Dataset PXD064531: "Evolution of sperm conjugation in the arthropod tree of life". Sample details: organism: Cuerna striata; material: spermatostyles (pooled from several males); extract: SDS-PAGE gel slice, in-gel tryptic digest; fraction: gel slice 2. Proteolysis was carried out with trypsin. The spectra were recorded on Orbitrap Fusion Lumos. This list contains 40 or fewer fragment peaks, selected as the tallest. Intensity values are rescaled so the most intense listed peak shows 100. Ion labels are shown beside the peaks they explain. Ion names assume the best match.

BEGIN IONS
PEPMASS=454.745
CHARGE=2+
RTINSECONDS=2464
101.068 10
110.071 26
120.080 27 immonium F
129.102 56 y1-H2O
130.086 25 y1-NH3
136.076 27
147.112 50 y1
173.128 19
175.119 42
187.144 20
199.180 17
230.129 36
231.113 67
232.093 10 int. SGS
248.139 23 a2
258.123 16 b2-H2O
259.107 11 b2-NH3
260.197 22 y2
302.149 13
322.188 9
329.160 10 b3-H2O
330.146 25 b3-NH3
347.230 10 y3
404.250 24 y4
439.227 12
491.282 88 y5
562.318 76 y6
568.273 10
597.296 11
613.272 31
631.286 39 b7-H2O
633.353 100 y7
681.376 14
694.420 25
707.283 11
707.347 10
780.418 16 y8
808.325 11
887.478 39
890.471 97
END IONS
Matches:
* QFAASGSLK | 99%
Explained intensity: 53%
Backbone bonds with an ion: 8 of 8
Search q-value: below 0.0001
Protein: Sperm-associated antigen 6 (g.19714, A0A1B6F7E2)
Observed mass: 907.475 Da
Residues whose order the peaks leave open: none